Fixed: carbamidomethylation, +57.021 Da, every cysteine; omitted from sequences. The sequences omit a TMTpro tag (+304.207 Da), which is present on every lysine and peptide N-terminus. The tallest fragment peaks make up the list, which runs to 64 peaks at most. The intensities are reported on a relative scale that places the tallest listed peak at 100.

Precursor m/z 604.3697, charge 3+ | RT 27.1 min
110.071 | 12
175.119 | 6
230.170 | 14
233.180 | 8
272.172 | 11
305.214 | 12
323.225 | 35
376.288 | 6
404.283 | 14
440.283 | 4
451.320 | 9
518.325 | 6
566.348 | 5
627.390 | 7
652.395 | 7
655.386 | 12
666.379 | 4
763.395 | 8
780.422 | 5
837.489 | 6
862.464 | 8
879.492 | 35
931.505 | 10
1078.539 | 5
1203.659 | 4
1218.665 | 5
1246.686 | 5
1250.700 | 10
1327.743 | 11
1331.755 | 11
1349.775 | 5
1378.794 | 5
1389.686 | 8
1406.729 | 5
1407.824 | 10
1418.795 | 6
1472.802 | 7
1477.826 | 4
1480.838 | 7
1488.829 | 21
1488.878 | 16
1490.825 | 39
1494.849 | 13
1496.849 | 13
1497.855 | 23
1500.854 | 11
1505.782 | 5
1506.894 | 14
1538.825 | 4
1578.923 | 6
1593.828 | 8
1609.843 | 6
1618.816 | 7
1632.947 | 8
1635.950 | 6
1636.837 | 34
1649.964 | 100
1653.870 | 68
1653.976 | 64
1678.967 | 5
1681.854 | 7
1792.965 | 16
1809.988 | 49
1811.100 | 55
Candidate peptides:
1. VNHKTGDK (confidence 0.65)
Annotated peaks:
ion	m/z
Imm-H	110.071
tag ion	305.214
a1	376.288
b1	404.283
y1	451.320
b2	518.325
y2	566.348
a3	627.390
b3	655.386
y7	1407.824
precursor	1811.100

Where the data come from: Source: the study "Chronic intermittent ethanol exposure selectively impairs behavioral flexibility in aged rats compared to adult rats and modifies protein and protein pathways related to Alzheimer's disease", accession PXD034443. Taxon: Rattus norvegicus. Conditions of this sample: material: hippocampus; time: aged (70 weeks old at start); tmt mix: ethanol gavage and water gavage rats; fraction: 19. Digested with trypsin. The instrument in this experiment was Q Exactive HF.